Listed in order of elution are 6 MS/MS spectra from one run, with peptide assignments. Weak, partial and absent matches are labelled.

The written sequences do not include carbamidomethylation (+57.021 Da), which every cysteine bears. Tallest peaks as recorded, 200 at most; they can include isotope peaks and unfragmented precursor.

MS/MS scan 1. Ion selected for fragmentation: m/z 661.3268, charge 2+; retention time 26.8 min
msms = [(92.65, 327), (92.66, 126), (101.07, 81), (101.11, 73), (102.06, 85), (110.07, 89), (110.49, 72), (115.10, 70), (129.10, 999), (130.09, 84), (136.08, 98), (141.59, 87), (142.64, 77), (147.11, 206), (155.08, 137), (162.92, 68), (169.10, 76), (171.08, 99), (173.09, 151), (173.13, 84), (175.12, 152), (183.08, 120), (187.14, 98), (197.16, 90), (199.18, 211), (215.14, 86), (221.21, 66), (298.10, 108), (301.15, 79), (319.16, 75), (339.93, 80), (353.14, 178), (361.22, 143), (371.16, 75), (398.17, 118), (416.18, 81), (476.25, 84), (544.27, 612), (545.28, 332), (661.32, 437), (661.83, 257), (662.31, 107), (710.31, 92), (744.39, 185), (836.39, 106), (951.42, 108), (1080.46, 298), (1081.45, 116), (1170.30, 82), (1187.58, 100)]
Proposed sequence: KIEDSCIDVSR
Certainty: probable, 90%
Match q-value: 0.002 | Source protein: Cofilin-1-like (LOC115596464, A0A671YQQ7) | Precursor neutral mass: 1320.639 Da
Assigned peaks: 101.11 is a1 | 102.06 is imm(E) | 175.12 is y1 | 361.22 is y3 | 476.25 is y4 | 661.32 is parent^2 | 661.83 is parent^2+i | 836.39 is y7 | 951.42 is y8 | 1080.46 is y9 | 1081.45 is y9+i

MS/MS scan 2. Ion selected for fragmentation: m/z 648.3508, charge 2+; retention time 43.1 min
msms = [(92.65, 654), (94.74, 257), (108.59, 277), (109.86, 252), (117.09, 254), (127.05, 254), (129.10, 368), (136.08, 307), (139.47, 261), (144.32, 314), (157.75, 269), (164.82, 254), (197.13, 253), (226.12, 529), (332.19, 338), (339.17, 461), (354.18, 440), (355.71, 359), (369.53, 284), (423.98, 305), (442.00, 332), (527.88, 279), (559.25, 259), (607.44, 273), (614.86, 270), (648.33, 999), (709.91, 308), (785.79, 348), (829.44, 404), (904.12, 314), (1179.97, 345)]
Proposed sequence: PQQIPTDALANK
Certainty: favoured, 70%
Precursor neutral mass: 1294.687 Da
Assigned peaks: 129.10 is y1-H2O | 226.12 is b2 | 332.19 is y3 | 354.18 is b3 | 829.44 is y8

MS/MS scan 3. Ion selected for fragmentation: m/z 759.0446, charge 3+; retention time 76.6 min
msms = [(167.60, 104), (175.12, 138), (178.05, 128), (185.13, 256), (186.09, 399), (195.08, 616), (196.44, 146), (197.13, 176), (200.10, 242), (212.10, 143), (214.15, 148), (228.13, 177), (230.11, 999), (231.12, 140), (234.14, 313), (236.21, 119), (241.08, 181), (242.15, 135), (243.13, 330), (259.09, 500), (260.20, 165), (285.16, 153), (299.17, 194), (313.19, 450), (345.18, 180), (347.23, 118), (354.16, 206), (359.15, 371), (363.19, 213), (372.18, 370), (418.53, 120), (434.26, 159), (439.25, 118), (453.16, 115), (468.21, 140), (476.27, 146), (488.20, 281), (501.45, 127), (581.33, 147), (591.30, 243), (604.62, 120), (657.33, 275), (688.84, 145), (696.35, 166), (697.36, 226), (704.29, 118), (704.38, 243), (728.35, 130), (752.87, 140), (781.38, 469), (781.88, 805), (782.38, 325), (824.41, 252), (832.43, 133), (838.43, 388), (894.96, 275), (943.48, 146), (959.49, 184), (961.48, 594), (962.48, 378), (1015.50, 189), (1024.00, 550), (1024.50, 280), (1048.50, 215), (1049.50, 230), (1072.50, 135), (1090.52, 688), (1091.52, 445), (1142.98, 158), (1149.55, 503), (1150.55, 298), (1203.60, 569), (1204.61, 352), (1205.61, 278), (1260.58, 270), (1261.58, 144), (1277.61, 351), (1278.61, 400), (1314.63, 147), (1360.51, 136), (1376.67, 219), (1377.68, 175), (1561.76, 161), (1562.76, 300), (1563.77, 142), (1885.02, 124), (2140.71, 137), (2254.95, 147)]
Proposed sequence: TQEELLGQVQTSHQDFSSLK
Certainty: favoured, 75%
Precursor neutral mass: 2274.112 Da
Assigned peaks: 212.10 is b2-H2O | 230.11 is b2 | 231.12 is b2+i | 260.20 is y2 | 285.16 is int(GQV) | 299.17 is int(LGQ) | 347.23 is y3 | 354.16 is int(EEL-H2O) | 359.15 is b3 | 372.18 is int(EEL) | 434.26 is y4 | 488.20 is b4 | 581.33 is y5 | 688.84 is y12^2 | 696.35 is y6 | 752.87 is y13^2 | 781.38 is y14^2 | 781.88 is b14-NH3^2 | 782.38 is b14-NH3^2+i | 824.41 is y7 | 961.48 is y8 | 962.48 is y8+i | 1048.50 is y9 | 1049.50 is y9+i | 1149.55 is y10 | 1150.55 is y10+i | 1260.58 is y11-NH3 | 1261.58 is y11-NH3+i | 1277.61 is y11 | 1278.61 is y11+i | 1376.67 is y12 | 1377.68 is y12+i | 1561.76 is y14 | 1562.76 is y14+i | 1563.77 is y14+2i

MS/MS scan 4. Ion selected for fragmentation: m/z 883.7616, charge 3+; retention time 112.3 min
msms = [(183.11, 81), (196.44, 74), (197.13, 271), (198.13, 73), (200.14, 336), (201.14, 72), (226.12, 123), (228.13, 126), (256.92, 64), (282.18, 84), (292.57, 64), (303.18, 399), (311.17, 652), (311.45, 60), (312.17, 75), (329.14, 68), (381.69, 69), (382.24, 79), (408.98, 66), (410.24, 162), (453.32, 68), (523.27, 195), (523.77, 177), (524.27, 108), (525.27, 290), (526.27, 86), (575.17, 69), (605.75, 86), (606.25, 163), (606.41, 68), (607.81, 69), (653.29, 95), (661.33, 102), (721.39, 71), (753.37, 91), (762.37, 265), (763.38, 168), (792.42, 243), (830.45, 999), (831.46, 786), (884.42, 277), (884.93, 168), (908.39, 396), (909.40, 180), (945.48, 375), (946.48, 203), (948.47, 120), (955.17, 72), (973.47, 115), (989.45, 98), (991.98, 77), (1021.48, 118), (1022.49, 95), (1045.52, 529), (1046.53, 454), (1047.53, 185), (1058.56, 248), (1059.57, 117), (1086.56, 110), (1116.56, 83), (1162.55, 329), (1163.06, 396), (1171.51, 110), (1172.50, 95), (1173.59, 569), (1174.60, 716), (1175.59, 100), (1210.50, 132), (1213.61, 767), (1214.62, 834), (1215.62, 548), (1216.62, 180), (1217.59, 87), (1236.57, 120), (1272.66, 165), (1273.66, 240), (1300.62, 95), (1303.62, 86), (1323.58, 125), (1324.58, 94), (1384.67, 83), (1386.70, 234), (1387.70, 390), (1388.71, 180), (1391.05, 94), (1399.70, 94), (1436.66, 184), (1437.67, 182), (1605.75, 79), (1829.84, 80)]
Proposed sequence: TPQPSQFDAESILPAPSVTGSVDGAR with a sodium ion in place of a proton (+21.982 Da); the site is not settled
Certainty: uncertain, 40%
Precursor neutral mass: 2648.263 Da
Assigned peaks: 282.18 is int(LPA) | 303.18 is y3 | 381.69 is y8^2 | 523.27 is y11^2 | 523.77 is y11^2+i | 524.27 is y11^2+2i | 661.33 is y7 | 762.37 is y8 | 763.38 is y8+i | 948.47 is y10 | 1045.52 is y11 | 1046.53 is y11+i | 1047.53 is y11+2i | 1116.56 is y12 | 1210.50 is b11 | 1213.61 is y13 | 1214.62 is y13+i | 1215.62 is y13+2i | 1216.62 is y13+3i | 1323.58 is b12 | 1324.58 is b12+i | 1436.66 is b13 | 1437.67 is b13+i

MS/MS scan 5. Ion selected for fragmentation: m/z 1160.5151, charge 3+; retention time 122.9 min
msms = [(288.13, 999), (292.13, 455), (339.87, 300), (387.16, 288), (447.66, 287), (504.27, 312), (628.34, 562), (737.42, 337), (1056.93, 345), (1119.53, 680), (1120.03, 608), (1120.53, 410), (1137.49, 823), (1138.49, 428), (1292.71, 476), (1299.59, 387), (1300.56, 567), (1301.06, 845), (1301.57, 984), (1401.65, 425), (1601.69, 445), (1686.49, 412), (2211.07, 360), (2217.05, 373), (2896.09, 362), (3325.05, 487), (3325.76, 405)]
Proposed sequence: TWIEYWPTEPECETDIYKPTCSGMEEVK as its M+1 isotope
Certainty: uncertain, 60%
Precursor neutral mass: 3478.523 Da (M+1 peak)
Assigned peaks: 288.13 is b2 | 504.27 is y4 | 1137.49 is y10 | 1300.56 is y22^2 | 1301.06 is y22^2+i | 1301.57 is y22^2+2i

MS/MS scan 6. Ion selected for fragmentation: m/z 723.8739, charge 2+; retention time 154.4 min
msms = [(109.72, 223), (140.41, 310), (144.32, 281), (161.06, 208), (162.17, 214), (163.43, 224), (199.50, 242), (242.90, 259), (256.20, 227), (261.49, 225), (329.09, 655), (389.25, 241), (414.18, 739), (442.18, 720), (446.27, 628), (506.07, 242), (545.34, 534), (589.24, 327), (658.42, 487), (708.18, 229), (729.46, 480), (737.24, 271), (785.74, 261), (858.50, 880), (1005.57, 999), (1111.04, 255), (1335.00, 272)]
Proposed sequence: CAN[-17.0265]IFEALVGTLR
Certainty: favoured, 75%
Precursor neutral mass: 1445.733 Da
Assigned peaks: 329.09 is b3 | 389.25 is y3 | 414.18 is a4 | 442.18 is b4 | 446.27 is y4 | 545.34 is y5 | 589.24 is b5 | 658.42 is y6 | 729.46 is y7 | 858.50 is y8 | 1005.57 is y9

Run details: Biological source: Sparus aurata. The sample: material: skin mucus; treatment: hypoxia. Cleaved with trypsin. Analysis was carried out on Q Exactive.